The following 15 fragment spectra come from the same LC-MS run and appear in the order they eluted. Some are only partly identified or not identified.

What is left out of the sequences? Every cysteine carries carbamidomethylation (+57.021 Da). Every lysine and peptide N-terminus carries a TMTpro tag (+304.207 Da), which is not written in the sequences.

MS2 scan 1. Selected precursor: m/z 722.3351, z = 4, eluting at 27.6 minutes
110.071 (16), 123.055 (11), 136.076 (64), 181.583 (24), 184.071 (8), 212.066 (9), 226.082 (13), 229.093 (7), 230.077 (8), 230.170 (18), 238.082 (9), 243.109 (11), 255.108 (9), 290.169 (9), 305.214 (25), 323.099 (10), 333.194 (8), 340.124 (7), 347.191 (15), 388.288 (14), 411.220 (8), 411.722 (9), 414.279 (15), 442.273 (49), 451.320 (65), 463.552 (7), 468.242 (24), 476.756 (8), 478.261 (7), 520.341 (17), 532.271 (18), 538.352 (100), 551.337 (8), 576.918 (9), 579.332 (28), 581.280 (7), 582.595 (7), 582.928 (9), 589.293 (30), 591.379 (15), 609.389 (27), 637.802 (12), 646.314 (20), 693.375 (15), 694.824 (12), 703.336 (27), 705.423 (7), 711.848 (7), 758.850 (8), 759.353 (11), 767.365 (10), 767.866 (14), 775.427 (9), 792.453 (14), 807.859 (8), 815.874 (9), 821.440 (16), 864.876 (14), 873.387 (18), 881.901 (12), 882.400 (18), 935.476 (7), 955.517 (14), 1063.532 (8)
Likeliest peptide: HHNQNQNNNQNDAYS(+79.97)NASK
Est. probability: 80%
Competing matches: HHNQNQNNNQNDAYSNAS(+79.97)K [20%]
Positional isomers that this scan does not fully resolve.
Peak assignments for the leading candidate: 538.352 is y2 | 451.320 is y1 | 136.076 is Y immonium | 442.273 is b1 | 589.293 is b7^2 | 579.332 is b2 | 609.389 is y3 | 703.336 is b9^2 | 305.214 is intact tag | 468.242 is b5^2 | 646.314 is b8^2 | 532.271 is b6^2 | 882.400 is b12^2 isotope | 520.341 is y2-H2O | 110.071 is H immonium | 821.440 is b4 | 414.279 is a1 | 591.379 is y3-H2O | 693.375 is b3 | 347.191 is b3^2 | 792.453 is y5-H3PO4 | 767.866 is b10^2 isotope | 955.517 is y6-H3PO4 | 694.824 is b9-NH3^2 | 637.802 is b8-NH3^2 | 881.901 is b12^2 | 243.109 is int(NQ) | 759.353 is b10-NH3^2 isotope | 767.365 is b10^2 | 290.169 is b2^2 | 815.874 is b11-NH3^2 | 1063.532 is b6 | 551.337 is a2 | 230.077 is int(ND) | 411.220 is b4^2 | 758.850 is b10-NH3^2 | 478.261 is y6-H3PO4^2 | 935.476 is b5 | 705.423 is y4-H2O | 229.093 is int(NN)

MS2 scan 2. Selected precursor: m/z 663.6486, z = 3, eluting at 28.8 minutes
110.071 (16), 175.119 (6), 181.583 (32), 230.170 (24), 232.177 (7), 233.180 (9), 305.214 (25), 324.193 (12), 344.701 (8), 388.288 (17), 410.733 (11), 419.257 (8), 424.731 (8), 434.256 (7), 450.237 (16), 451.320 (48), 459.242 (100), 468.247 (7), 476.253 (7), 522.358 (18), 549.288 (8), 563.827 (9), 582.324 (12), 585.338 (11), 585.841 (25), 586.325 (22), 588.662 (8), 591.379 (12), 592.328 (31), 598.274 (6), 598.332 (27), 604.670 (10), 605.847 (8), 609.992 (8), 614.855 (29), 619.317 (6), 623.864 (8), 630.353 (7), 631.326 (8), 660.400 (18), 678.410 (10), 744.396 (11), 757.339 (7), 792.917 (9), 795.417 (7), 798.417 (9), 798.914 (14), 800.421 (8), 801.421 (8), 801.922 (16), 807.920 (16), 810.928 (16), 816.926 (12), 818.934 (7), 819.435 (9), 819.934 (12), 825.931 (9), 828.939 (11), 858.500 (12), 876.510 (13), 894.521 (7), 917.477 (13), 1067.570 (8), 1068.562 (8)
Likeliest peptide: ARDGGSS(+79.97)PTSS(+79.97)AK
Est. probability: 75%
Competing matches: ARDGGSS(+79.97)PT(+79.97)SSAK [10%]; ARDGGSS(+79.97)PTS(+79.97)SAK [10%]
Positional isomers that this scan does not fully resolve.
Peak assignments for the leading candidate: 459.242 is b7-H3PO4^2 | 451.320 is y1 | 305.214 is intact tag | 522.358 is y2 | 917.477 is b7-H3PO4 | 876.510 is y6-H3PO4 | 591.379 is y3-H3PO4 | 324.193 is b3^2 | 744.396 is b5-NH3 | 678.410 is y4-H3PO4 | 424.731 is b6^2 | 630.353 is b3-NH3 | 598.274 is b9-H2O^2

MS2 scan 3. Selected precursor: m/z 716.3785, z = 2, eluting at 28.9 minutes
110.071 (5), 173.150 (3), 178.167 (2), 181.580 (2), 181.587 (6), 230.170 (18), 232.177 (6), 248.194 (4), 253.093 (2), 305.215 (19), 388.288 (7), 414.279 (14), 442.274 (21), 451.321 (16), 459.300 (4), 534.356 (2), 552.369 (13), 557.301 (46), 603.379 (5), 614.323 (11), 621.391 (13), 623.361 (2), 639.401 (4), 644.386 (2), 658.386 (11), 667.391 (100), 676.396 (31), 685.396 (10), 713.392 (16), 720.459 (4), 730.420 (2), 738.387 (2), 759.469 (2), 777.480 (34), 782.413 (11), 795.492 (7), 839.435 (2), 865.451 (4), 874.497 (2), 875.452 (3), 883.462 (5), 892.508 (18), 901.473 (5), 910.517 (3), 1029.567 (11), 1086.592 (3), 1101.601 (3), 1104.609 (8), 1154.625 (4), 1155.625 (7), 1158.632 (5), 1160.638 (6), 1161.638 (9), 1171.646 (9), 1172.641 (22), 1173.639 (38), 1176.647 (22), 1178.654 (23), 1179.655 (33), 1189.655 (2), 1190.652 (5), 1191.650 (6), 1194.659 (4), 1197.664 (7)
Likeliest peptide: HDGVS(+79.97)TK
Est. probability: 98%
Theoretical neutral mass: 1430.7416 Da; Mass error: +0.6 ppm; Bond coverage: 6 of 6; Order not fixed by the main ion series: none
Peak assignments: 667.391 is parent-H3PO4^2 | 557.301 is b2 | 777.480 is y5-H3PO4 | 442.274 is b1 | 305.215 is intact tag | 892.508 is y6-H3PO4 | 451.321 is y1 | 713.392 is b4 | 414.279 is a1 | 621.391 is y3-H3PO4 | 552.369 is y2 | 614.323 is b3 | 782.413 is b5-H3PO4 | 685.396 is a4 | 110.071 is H immonium | 883.462 is b6-H3PO4 | 720.459 is y4-H3PO4 | 875.452 is y5 | 534.356 is y2-H2O

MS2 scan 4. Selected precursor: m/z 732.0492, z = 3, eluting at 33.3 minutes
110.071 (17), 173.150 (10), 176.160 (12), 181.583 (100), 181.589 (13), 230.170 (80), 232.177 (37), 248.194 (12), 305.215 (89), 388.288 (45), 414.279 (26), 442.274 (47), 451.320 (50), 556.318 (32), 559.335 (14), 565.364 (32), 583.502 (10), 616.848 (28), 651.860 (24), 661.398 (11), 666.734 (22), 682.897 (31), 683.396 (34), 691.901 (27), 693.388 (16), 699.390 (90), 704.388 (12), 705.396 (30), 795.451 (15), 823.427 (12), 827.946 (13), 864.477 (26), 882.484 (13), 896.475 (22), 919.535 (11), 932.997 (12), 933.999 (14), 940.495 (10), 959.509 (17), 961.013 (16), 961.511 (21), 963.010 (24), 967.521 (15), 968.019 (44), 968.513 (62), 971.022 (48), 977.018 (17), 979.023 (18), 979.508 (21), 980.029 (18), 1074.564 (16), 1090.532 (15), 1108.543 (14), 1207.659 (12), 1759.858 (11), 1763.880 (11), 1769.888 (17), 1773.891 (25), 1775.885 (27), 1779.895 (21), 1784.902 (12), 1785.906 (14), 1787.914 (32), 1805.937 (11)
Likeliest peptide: HNKEDS(+79.97)TENK
Est. probability: 90%
Competing matches: HNKEDST(+79.97)ENK [5%]
Positional isomers that this scan does not fully resolve.
Theoretical neutral mass: 2193.1249 Da; Mass error: +0.4 ppm; Bond coverage: 7 of 9; Order not fixed by the main ion series: K3-E4, T7-E8
Peak assignments for the leading candidate: 699.390 is parent-H3PO4^3 | 305.215 is intact tag | 451.320 is y1 | 442.274 is b1 | 565.364 is y2 | 556.318 is b2 | 616.848 is b5^2 | 414.279 is a1 | 864.477 is y5-H3PO4 | 979.508 is y6-H3PO4 | 110.071 is H immonium | 795.451 is y4 | 559.335 is b4^2 | 1108.543 is y7-H3PO4 | 827.946 is y9-H3PO4^2 | 823.427 is b9-H3PO4^2

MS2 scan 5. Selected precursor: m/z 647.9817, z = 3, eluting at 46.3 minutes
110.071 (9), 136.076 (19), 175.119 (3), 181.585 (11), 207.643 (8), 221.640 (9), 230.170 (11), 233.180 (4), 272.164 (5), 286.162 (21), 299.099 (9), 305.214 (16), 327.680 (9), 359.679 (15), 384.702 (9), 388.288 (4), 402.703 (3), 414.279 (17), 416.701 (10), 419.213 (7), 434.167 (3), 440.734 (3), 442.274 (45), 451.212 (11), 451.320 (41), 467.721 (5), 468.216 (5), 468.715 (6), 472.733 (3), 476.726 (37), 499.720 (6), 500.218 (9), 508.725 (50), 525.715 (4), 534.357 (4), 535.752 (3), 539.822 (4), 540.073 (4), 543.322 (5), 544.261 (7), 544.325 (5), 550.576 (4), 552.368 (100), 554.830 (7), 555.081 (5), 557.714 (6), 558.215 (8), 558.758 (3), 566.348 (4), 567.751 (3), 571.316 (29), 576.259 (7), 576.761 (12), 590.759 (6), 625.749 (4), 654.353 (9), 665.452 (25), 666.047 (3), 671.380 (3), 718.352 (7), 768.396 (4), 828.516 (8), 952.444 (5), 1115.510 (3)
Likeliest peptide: HEM(+15.99)NS(+79.97)DYITK
Est. probability: 99%
Theoretical neutral mass: 1940.9200 Da; Mass error: +1.7 ppm; Bond coverage: 8 of 9; Order not fixed by the main ion series: S5-D6
Peak assignments: 552.368 is y2 | 508.725 is b6-H3PO4^2 | 442.274 is b1 | 451.320 is y1 | 571.316 is b2 | 665.452 is y3 | 286.162 is b2^2 | 136.076 is Y immonium | 414.279 is a1 | 305.214 is intact tag | 359.679 is b3^2 | 451.212 is b5-H3PO4^2 | 416.701 is b4^2 | 654.353 is b3-CH4SO | 221.640 is b1^2 | 110.071 is H immonium | 828.516 is y4 | 558.215 is b6^2 isotope | 718.352 is b3 | 557.714 is b6^2 | 543.322 is a2 | 534.357 is y2-H2O | 768.396 is b4-CH4SO

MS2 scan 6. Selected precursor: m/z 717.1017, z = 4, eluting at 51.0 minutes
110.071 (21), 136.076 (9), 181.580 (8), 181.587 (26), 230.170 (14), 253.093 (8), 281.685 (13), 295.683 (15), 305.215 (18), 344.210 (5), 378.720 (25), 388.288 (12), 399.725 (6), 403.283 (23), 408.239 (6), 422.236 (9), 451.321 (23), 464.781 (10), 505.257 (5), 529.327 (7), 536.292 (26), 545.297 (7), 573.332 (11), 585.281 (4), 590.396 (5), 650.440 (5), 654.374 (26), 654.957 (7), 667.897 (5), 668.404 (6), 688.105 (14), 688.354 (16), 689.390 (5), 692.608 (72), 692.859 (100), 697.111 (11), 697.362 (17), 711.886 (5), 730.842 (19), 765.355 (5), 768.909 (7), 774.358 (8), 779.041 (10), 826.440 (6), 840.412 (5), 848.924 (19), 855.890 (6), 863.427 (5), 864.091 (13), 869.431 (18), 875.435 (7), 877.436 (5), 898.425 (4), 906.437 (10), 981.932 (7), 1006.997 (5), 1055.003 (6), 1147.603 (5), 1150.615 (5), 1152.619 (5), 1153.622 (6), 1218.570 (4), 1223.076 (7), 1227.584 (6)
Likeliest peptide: REPS(+79.97)SIDCNDSYHDVVRK
Est. probability: 95%
Competing matches: REPSS(+79.97)IDCNDSYHDVVRK [5%]
Positional isomers that this scan does not fully resolve.
Theoretical neutral mass: 2864.3774 Da; Mass error: +0.1 ppm; Bond coverage: 10 of 17; Order not fixed by the main ion series: R1-E2, S4-I6, S11-Y12, H13-D14, V15-R17
Peak assignments for the leading candidate: 692.859 is parent-H3PO4^4 isotope | 692.608 is parent-H3PO4^4 | 536.292 is b7-H3PO4^2 | 654.374 is y8^2 | 378.720 is b4-H3PO4^2 | 403.283 is y4^2 | 451.321 is y1 | 110.071 is H immonium | 730.842 is b10-H3PO4^2 | 848.924 is y11^2 | 305.215 is intact tag | 295.683 is b2^2 | 573.332 is b2-NH3 | 906.437 is y12^2 | 422.236 is b5-H3PO4^2 | 136.076 is Y immonium | 774.358 is b11-H3PO4^2 | 253.093 is int(HD) | 981.932 is b14-H3PO4^2 | 768.909 is y10^2 | 529.327 is y6^2 | 855.890 is b12-H3PO4^2 | 344.210 is b3^2 | 711.886 is y9^2 | 840.412 is y11-NH3^2 | 590.396 is y2-NH3 | 585.281 is b7^2

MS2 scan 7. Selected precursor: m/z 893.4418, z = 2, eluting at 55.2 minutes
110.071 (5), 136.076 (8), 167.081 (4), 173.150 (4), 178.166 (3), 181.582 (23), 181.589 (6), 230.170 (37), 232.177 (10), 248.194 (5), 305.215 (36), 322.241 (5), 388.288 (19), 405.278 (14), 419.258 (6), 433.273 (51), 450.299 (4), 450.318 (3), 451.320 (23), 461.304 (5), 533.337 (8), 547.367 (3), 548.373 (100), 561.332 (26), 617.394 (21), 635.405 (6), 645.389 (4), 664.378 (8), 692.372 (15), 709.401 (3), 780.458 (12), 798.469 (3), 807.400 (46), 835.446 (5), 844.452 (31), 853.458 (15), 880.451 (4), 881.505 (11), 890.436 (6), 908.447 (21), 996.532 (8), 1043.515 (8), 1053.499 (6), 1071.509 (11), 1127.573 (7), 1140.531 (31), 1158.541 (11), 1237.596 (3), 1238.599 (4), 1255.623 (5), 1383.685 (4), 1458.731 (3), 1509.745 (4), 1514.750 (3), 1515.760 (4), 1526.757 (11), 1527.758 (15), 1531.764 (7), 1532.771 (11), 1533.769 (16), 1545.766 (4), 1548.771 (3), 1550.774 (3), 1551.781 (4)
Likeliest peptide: QQMDTYS(+79.97)PK
Est. probability: 98%
Theoretical neutral mass: 1784.8665 Da; Mass error: +1.4 ppm; Bond coverage: 8 of 8; Order not fixed by the main ion series: none
Peak assignments: 548.373 is y2 | 433.273 is b1 | 807.400 is b4 | 305.215 is intact tag | 1140.531 is b7-H3PO4 | 844.452 is parent-H3PO4^2 | 561.332 is b2 | 451.320 is y1 | 908.447 is b5 | 617.394 is y3-H3PO4 | 692.372 is b3 | 405.278 is a1 | 780.458 is y4-H3PO4 | 881.505 is y5-H3PO4 | 1071.509 is b6 | 533.337 is a2 | 136.076 is Y immonium | 1043.515 is a6 | 664.378 is a3 | 996.532 is y6-H3PO4 | 1127.573 is y7-H3PO4 | 1053.499 is b6-H2O | 890.436 is b5-H2O | 1255.623 is y8-H3PO4 | 880.451 is a5 | 1238.599 is b8-H3PO4 isotope | 1237.596 is b8-H3PO4

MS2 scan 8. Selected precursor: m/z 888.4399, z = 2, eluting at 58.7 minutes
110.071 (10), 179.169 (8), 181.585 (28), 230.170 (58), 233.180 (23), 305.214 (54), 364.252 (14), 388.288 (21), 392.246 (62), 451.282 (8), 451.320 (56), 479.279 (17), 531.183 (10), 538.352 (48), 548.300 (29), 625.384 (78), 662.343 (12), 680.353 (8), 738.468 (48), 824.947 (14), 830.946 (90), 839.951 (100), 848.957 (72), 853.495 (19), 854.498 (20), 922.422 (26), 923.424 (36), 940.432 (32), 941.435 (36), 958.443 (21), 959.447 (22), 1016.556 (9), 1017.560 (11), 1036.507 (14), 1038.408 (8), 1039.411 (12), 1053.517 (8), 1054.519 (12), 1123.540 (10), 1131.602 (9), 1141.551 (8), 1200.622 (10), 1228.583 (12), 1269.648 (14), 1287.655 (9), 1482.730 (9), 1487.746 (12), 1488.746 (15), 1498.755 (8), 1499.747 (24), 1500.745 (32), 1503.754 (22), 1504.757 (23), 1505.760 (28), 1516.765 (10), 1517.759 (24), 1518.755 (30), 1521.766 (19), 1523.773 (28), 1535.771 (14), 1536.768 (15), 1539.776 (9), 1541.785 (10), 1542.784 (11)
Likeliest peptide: SSS(+79.97)NYDISSK
Est. probability: 98%
Theoretical neutral mass: 1774.8636 Da; Mass error: +1.0 ppm; Bond coverage: 8 of 9; Order not fixed by the main ion series: S3-N4
Peak assignments: 625.384 is y3 | 392.246 is b1 | 451.320 is y1 | 305.214 is intact tag | 538.352 is y2 | 738.468 is y4 | 941.435 is b6-H3PO4 isotope | 940.432 is b6-H3PO4 | 548.300 is b3-H3PO4 | 854.498 is y5 isotope | 853.495 is y5 | 479.279 is b2 | 364.252 is a1 | 662.343 is b4-H3PO4 | 1016.556 is y6 | 1038.408 is b6 | 1053.517 is b7-H3PO4 | 451.282 is a2

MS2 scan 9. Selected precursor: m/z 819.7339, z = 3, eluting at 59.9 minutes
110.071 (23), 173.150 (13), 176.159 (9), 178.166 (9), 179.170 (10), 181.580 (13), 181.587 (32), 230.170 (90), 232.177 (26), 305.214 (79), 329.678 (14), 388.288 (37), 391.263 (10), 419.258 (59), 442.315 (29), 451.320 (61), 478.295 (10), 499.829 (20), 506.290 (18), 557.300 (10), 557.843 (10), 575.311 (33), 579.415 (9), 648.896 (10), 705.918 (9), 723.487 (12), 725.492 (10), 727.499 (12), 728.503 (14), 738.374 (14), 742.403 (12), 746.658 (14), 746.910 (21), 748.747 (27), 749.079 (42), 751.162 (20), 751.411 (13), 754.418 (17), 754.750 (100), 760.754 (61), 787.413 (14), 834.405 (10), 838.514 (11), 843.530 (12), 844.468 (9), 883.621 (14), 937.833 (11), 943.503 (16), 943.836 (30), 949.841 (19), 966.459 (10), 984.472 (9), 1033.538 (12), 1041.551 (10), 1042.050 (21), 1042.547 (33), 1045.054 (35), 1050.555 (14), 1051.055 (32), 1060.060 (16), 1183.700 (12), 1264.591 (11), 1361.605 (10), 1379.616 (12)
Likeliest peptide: NSS(+79.97)YNNLS(+79.97)DDKK
Est. probability: 98%
Theoretical neutral mass: 2456.1807 Da; Mass error: -0.4 ppm; Bond coverage: 5 of 11; Order not fixed by the main ion series: S3-D9
Peak assignments: 305.214 is intact tag | 451.320 is y1 | 419.258 is b1 | 575.311 is b3-H3PO4 | 442.315 is y2^2 | 499.829 is y3^2 | 506.290 is b2 | 883.621 is y2 | 738.374 is b4-H3PO4 | 391.263 is a1 | 966.459 is b6-H3PO4 | 478.295 is a2

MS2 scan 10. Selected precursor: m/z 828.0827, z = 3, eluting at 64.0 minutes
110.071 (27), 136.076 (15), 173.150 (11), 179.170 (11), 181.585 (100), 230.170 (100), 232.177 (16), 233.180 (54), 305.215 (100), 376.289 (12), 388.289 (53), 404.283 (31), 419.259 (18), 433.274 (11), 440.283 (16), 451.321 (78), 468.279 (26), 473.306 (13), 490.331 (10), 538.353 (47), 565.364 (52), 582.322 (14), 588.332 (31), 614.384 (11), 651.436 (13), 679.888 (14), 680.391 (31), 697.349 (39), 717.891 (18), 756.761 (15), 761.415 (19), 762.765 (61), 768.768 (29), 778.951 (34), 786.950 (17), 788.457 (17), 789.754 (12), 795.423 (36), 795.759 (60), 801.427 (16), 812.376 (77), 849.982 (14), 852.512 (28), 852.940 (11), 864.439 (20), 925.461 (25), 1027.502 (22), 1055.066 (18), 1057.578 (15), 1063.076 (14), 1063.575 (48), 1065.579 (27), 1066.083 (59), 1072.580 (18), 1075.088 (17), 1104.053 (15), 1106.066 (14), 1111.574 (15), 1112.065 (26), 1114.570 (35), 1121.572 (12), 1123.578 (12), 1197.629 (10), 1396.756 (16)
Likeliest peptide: YNDDIKYS(+79.97)DDNK
Est. probability: 99%
Theoretical neutral mass: 2481.2246 Da; Mass error: +0.7 ppm; Bond coverage: 9 of 11; Order not fixed by the main ion series: K6-S8
Peak assignments: 305.215 is intact tag | 451.321 is y1 | 812.376 is b4 | 565.364 is y2 | 697.349 is b3 | 795.423 is y4 | 680.391 is y3 | 468.279 is b1 | 925.461 is b5 | 1027.502 is y6-H3PO4 | 864.439 is y5-H3PO4 | 786.950 is y8-H3PO4^2 | 440.283 is a1 | 136.076 is Y immonium | 582.322 is b2 | 852.940 is b9-H3PO4^2

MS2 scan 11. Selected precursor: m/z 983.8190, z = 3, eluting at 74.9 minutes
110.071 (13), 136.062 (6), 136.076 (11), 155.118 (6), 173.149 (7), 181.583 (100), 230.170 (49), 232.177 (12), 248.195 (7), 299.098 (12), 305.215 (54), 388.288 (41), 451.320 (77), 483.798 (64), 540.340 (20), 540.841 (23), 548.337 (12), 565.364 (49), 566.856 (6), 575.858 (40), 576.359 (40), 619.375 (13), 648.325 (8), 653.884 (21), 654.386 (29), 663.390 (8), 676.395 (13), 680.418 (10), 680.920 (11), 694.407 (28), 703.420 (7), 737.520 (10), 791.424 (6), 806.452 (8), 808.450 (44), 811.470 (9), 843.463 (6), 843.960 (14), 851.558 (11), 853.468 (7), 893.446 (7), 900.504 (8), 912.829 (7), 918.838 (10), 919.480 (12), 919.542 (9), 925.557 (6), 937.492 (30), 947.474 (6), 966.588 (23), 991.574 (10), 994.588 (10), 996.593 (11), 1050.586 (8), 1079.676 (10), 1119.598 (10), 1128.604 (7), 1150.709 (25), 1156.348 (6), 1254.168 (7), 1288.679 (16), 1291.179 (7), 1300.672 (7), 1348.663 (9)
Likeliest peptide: KNDLASS(+79.97)VNDS(+79.97)IENENK
Est. probability: 95%
Theoretical neutral mass: 2948.4351 Da; Mass error: +0.0 ppm; Bond coverage: 12 of 16; Order not fixed by the main ion series: S7-S11
Peak assignments: 451.320 is y1 | 483.798 is b3^2 | 305.215 is intact tag | 565.364 is y2 | 808.450 is y4 | 576.359 is b5^2 isotope | 575.858 is b5^2 | 937.492 is y5 | 654.386 is b7-H3PO4^2 isotope | 694.407 is y3 | 1150.709 is b5 | 966.588 is b3 | 540.841 is b4^2 isotope | 653.884 is b7-H3PO4^2 | 540.340 is b4^2 | 619.375 is b6^2 | 676.395 is y3-H2O | 919.480 is y5-H2O | 548.337 is y2-NH3 | 851.558 is b2 | 1079.676 is b4 | 1119.598 is y7-H3PO4 | 737.520 is b1 | 1348.663 is y9-H3PO4 | 1050.586 is y6 | 703.420 is b8-H3PO4^2 | 791.424 is y4-NH3 | 566.856 is b5-H2O^2

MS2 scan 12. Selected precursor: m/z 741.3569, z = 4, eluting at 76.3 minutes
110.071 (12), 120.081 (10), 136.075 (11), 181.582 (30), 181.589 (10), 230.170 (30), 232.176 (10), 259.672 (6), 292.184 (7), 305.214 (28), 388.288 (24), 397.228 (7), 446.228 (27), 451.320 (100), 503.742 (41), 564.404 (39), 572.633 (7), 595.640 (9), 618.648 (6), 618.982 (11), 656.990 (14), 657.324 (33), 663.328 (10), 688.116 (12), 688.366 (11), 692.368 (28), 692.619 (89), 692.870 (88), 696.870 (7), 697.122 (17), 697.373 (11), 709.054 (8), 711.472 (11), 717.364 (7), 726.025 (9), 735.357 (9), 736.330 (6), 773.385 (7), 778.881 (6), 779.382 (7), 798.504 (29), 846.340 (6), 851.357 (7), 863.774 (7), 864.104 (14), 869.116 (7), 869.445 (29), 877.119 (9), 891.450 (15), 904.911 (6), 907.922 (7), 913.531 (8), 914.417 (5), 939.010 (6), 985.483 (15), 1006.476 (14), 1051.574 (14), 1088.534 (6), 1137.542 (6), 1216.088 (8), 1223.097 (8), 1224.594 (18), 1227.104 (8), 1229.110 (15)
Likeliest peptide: GREEDDNKYS(+79.97)S(+79.97)DSFIK
Est. probability: 55%
Competing matches: GREEDDNKY(+79.97)SS(+79.97)DSFIK [25%]; GREEDDNKY(+79.97)S(+79.97)SDSFIK [20%]
Positional isomers that this scan does not fully resolve.
Peak assignments for the leading candidate: 451.320 is y1 | 503.742 is b6^2 | 564.404 is y2 | 798.504 is y4 | 305.214 is intact tag | 446.228 is b5^2 | 891.450 is b5 | 1006.476 is b6 | 136.075 is Y immonium | 711.472 is y3 | 120.081 is F immonium | 913.531 is y5 | 572.633 is b9^3 | 259.672 is b2^2

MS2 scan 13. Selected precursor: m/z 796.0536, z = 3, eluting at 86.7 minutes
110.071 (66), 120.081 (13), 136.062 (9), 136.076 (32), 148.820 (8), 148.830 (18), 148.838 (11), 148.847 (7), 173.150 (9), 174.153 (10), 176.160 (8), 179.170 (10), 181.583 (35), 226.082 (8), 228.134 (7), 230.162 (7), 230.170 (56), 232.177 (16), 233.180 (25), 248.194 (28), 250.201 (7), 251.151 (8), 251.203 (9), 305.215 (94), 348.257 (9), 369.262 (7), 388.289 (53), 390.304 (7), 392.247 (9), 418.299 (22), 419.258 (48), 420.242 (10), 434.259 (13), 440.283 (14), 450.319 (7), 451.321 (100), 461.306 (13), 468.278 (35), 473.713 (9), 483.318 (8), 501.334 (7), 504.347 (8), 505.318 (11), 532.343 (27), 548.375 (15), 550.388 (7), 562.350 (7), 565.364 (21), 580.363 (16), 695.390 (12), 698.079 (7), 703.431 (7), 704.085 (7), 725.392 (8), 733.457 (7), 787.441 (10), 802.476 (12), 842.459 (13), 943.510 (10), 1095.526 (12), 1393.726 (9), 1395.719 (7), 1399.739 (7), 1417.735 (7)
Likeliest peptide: IT(+79.97)YDSNDLHTFDEK
Est. probability: 55%
Competing matches: ITYDS(+79.97)NDLHTFDEK [40%]
Positional isomers that this scan does not fully resolve.
Peak assignments for the leading candidate: 451.321 is y1 | 305.215 is intact tag | 110.071 is H immonium | 136.076 is Y immonium | 418.299 is b1 | 580.363 is y2 | 842.459 is y4 | 120.081 is F immonium | 1095.526 is b7-H3PO4 | 695.390 is y3 | 943.510 is y5 | 390.304 is a1 | 562.350 is y2-H2O | 501.334 is b2-H3PO4

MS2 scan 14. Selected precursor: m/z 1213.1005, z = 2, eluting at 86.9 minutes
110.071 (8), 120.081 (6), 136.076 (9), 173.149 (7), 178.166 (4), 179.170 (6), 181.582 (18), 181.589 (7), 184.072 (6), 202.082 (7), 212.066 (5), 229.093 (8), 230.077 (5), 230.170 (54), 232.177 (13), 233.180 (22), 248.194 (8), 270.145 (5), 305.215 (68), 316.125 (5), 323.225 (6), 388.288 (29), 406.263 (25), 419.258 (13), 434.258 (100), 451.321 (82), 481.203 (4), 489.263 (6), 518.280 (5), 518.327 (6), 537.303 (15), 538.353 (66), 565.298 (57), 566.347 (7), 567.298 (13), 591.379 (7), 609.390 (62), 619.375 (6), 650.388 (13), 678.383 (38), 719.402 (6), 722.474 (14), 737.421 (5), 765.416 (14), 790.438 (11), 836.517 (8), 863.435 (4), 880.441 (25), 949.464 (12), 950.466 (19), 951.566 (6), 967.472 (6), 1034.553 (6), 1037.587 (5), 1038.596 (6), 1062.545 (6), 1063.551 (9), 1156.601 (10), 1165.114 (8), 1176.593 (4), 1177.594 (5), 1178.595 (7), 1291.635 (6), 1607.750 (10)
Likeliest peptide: EMLSDS(+79.97)LNNSNNIASK
Est. probability: 60%
Competing matches: EMLSDSLNNS(+79.97)NNIASK [35%]
Positional isomers that this scan does not fully resolve.
Peak assignments for the leading candidate: 434.258 is b1 | 451.321 is y1 | 305.215 is intact tag | 538.353 is y2 | 609.390 is y3 | 565.298 is b2 | 678.383 is b3 | 880.441 is b5 | 406.263 is a1 | 537.303 is a2 | 722.474 is y4 | 765.416 is b4 | 650.388 is a3 | 949.464 is b6-H3PO4 | 229.093 is int(NN) | 836.517 is y5 | 591.379 is y3-H2O | 202.082 is int(NS) | 1062.545 is b7-H3PO4 | 1038.596 is y7 isotope | 184.072 is int(NS-H2O) | 1037.587 is y7 | 737.421 is a4 | 316.125 is int(NNS) | 1177.594 is b8-H3PO4 isotope | 1176.593 is b8-H3PO4

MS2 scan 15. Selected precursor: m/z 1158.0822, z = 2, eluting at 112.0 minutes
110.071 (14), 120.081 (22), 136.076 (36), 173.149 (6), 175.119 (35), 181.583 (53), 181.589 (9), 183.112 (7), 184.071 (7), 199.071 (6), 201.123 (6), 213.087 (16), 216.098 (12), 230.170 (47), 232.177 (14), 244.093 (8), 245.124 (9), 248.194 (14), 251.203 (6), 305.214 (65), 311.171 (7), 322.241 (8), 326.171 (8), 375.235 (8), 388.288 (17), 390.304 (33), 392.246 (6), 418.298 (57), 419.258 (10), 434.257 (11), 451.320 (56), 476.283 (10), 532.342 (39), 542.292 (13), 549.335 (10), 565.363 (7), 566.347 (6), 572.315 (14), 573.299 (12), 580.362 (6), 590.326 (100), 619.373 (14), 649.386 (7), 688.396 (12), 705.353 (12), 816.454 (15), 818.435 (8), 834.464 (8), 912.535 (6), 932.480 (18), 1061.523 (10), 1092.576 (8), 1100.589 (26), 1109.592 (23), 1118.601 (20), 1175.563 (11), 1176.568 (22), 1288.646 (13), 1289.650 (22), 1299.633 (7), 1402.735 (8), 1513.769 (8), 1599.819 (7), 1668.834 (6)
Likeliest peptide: LNSS(+79.97)QLLNENLDNTLSR
Est. probability: 99%
Theoretical neutral mass: 2314.1491 Da; Mass error: +0.3 ppm; Bond coverage: 13 of 16; Order not fixed by the main ion series: S4-L6, L15-S16
Peak assignments: 590.326 is y5 | 305.214 is intact tag | 418.298 is b1 | 532.342 is b2 | 175.119 is y1 | 390.304 is a1 | 932.480 is y8 | 816.454 is b5-H3PO4 | 619.373 is b3 | 572.315 is y5-H2O | 1288.646 is y11 | 688.396 is b4-H3PO4 | 573.299 is y5-NH3 | 705.353 is y6 | 1175.563 is y10 | 1061.523 is y9 | 476.283 is y4 | 245.124 is y2-NH3 | 375.235 is y3 | 818.435 is y7

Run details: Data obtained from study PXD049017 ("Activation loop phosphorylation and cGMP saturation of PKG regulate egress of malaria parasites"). Organism(s): Plasmodium falciparum 3D7. Recorded for this sample: strain: 3D7; material: schizonts; treatment: compound 2 for 2 h then washout for 15 min; extract: phosphopeptides (SMOAC TiO2 and Fe-NTA), high pH reversed-phase fraction; tmt mix: PKG-GFP control, pkg T695A and pkg T695E lines (rapamycin treated), 3 biological x 2 technical replicates; fraction: 4. Digestion was done with trypsin. Instrument = Orbitrap Eclipse; fragmentation = HCD.